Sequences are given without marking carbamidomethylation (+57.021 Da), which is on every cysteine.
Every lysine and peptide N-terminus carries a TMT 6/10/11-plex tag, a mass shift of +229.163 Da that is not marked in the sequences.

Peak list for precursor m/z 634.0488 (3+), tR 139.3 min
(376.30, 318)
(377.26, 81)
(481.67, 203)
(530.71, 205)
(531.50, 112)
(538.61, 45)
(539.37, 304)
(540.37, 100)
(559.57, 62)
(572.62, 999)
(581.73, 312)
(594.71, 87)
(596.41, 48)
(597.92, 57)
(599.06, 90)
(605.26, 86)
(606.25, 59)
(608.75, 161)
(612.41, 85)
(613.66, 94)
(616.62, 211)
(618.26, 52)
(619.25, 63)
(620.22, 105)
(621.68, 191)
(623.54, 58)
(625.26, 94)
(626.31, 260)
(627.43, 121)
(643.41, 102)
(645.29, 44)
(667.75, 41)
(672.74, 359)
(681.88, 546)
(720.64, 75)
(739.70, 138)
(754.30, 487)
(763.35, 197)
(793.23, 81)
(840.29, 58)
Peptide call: HIPGVVEVTLSYK
Chance of being right: 0.98
Share of listed intensity explained: 56%
Bonds covered: 6 of 12
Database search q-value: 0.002
Fragment annotation: {"y1": 376.30, "y2": 539.37, "y3": 626.31, "y4": 739.70, "b7++": 481.67, "b8++": 530.71, "b9++": 581.73, "b11++": 681.88, "b12++": 763.35, "b9-H2O++": 572.62, "y1 13C": 377.26, "y2 13C": 540.37, "y3 13C": 627.43}

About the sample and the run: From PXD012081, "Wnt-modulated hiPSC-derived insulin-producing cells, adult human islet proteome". Organism: Homo sapiens. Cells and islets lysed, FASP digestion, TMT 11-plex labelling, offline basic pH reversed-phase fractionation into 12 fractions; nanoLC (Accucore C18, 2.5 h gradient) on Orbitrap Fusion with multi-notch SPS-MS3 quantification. Experimental condition: run type: fraction series; material: hiPSC-derived pancreatic endocrine cells and adult pancreatic islets (mixed in TMT pool); extract: basic pH reversed-phase peptide fraction. The enzyme used for digestion was trypsin. The spectra come from Orbitrap Fusion, and fragmentation was by CID. MS2 resolution: low (0.5 m/z tolerance).